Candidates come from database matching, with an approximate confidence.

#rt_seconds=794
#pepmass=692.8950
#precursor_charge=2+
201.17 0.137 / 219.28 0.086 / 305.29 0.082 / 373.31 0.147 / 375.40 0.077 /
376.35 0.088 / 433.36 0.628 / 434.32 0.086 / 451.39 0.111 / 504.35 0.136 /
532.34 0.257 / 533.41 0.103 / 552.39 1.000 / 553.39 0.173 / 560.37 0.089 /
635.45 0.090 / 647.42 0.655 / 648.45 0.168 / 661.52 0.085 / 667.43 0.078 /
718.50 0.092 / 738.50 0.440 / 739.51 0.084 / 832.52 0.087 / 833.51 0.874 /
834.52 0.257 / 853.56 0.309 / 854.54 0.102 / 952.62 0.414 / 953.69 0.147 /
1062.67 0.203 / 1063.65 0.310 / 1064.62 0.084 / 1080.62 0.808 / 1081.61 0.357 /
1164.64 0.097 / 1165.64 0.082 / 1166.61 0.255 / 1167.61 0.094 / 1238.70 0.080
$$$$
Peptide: [iTRAQ8plex]-QVDADTK[iTRAQ8plex] (99%)
PTMs: an iTRAQ 8-plex tag on the N-terminus and an iTRAQ 8-plex tag on K7; Theoretical neutral mass: 1383.7819 Da; Mass error: -4.7 ppm; Share of listed intensity explained: 64%; Bonds covered: 6 of 6; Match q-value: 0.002; Precursor neutral mass: 1383.775 Da; Residues the ladder does not order: none
Marked peaks: b1 at 433.36, y1 at 451.39, a2 at 504.35, b2 at 532.34, b2 M+1 at 533.41, y2 at 552.39, y2 M+1 at 553.39, b3 at 647.42, b3 M+1 at 648.45, y3 at 667.43, b4 at 718.50, y4 at 738.50, y4 M+1 at 739.51, b5 at 833.51, b5 M+1 at 834.52, y5 at 853.56, y5 M+1 at 854.54, y6 at 952.62, y6 M+1 at 953.69

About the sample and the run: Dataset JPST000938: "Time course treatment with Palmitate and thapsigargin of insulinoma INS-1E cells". Origin (species): Rattus rattus. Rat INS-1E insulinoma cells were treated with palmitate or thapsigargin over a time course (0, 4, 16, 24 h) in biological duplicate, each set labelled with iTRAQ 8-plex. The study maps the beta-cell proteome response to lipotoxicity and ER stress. Sample conditions: material: INS-1E insulinoma cells; strain: INS-1E. Digestion enzyme: trypsin. Run on LTQ Orbitrap Velos, fragmented with CID. Fragment masses are of low resolution, good to about 0.5 m/z.